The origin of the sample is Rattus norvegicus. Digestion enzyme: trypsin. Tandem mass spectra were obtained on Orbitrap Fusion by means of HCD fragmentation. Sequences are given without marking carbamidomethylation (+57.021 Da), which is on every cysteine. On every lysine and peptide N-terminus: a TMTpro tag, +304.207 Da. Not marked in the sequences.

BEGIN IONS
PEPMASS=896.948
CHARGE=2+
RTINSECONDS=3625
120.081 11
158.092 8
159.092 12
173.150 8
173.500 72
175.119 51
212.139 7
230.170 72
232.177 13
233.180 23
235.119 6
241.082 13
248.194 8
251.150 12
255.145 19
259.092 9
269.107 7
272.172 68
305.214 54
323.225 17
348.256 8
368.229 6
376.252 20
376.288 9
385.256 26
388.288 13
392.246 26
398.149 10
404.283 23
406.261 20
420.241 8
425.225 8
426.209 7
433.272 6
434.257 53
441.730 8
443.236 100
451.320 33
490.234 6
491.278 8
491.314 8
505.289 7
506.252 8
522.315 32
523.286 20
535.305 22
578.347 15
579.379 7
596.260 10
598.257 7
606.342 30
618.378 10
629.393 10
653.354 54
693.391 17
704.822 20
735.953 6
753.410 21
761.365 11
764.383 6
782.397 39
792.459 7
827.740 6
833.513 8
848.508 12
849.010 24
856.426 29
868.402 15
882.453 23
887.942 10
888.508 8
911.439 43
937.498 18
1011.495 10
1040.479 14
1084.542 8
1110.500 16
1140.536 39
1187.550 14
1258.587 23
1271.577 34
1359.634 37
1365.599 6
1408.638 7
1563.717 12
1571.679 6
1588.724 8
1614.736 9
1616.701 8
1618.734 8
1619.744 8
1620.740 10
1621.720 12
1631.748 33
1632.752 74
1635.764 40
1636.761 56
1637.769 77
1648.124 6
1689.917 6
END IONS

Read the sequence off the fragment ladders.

Precursor m/z = 896.948, charge = 2+, neutral mass = 1791.881 Da.

Take water plus a proton (19.018) as the start and read the y series from the C-terminus:
y1 175.119: +156.101 = R
y2 272.172: +97.053 = P
y3 385.256: +113.084 = L/I
y4 522.315: +137.059 = H
y5 653.354: +131.039 = M
y6 782.397: +129.043 = E
y7 911.439: +129.042 = E
y8 1040.479: +129.040 = E
y9 1187.550: +147.071 = F
y10 1258.587: +71.037 = A
y11 1359.634: +101.047 = T
Interval from the last y ion to the full peptide (MH+): 433.25 = E with the terminal +304.21

Here is the b series, read from the N-terminus and starting from a proton (1.007):
b1 434.257: +433.250 = E with the terminal +304.21
b2 535.305: +101.048 = T
b3 606.342: +71.037 = A
b4 753.410: +147.068 = F
b5 882.453: +129.043 = E
b6 1011.495: +129.042 = E
b7 1140.536: +129.041 = E
b8 1271.577: +131.041 = M
b9 1408.638: +137.061 = H
Delta (MH+ - H2O - last b): 366.24 = residues not identified by this step

matched_peptide = ETAFEEEMHLPR; calculated_mass = 1791.879 Da. Caveat: nothing in these steps tells L from I.

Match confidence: very strong, 99%
Peak assignments: imm(F) = 120.08 | y_1-NH3 = 158.09 | y_1 = 175.12 | y_2-NH3 = 255.15 | y_2 = 272.17 | intact tag = 305.21 | y_3-NH3 = 368.23 | y_3 = 385.26 | EMH internal = 398.15 | a_1 = 406.26 | b_1 = 434.26 | y_4-NH3 = 505.29 | y_4 = 522.32 | b_2 = 535.31 | a_3 = 578.35 | b_3 = 606.34 | y_5 = 653.35 | b_9^2+ = 704.82 | b_4 = 753.41 | b_10^2+ = 761.37 | y_6-H2O = 764.38 | y_6 = 782.40 | b_5 = 882.45 | precursor-H2O^2+ = 887.94 | y_7 = 911.44 | b_6 = 1011.50 | y_8 = 1040.48 | b_7 = 1140.54 | y_9 = 1187.55 | y_10 = 1258.59 | b_8 = 1271.58 | y_11 = 1359.63 | b_9 = 1408.64
Likely also present: SVSMLDLQGDGPGGR (2+), giving y_5 = 443.24 | b_2 = 491.31 | y_9 = 856.43 | b_6 = 937.50 | y_11 = 1084.54